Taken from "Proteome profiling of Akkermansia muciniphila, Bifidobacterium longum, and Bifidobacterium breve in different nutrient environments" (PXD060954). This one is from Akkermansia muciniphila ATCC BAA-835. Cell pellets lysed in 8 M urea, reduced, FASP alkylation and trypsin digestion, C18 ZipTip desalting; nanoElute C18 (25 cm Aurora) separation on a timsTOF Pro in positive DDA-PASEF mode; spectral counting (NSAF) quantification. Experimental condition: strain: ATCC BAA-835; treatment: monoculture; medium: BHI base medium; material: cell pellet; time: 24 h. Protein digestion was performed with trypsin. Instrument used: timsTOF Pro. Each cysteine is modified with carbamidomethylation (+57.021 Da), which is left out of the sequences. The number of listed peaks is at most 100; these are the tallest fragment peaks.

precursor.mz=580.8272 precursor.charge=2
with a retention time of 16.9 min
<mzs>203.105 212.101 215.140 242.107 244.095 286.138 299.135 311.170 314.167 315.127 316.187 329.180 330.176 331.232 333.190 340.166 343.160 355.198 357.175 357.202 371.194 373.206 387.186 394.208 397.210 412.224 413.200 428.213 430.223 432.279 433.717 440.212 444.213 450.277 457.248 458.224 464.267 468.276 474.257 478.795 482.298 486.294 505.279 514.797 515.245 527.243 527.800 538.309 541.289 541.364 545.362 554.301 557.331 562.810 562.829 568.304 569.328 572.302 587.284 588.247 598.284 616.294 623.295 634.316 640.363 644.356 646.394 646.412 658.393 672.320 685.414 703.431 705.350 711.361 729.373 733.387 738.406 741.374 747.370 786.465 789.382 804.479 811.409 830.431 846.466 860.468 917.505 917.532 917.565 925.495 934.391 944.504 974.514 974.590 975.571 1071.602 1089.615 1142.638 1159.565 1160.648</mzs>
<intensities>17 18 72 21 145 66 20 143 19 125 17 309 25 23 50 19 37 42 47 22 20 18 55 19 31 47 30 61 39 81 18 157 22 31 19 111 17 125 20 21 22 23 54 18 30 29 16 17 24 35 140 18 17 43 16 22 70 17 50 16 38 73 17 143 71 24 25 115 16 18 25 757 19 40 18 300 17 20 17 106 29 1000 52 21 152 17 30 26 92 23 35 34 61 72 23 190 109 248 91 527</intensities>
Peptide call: AN(deam)GLTGTLTLAK [almost certain]
Modifications: deamidation on N2
Elemental formula: C50H89N13O18
Error: -4.3 ppm
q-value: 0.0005
Residues whose order the peaks leave open: L10-K12
Labelled peaks:
  215.14 internal-LT
  244.10 b3
  286.14 internal-N(deam)GL
  316.19 internal-TLT
  329.18 a4
  331.23 y3
  357.18 b4
  373.21 internal-LTGT
  387.19 internal-N(deam)GLT
  432.28 y4
  440.21 b5-H2O
  450.28 y9-H2O^2+
  458.22 b5
  478.80 y10-H2O^2+
  515.25 b6
  545.36 y5
  598.28 b7-H2O
  616.29 b7
  646.41 y6
  685.41 y7-H2O
  703.43 y7
  711.36 b8-H2O
  729.37 b8
  786.47 y8-H2O
  804.48 y8
  830.43 b9
  917.57 y9
  925.50 b10-H2O
  974.59 y10
  1071.60 y11-H2O
  1089.62 y11
  1160.65 p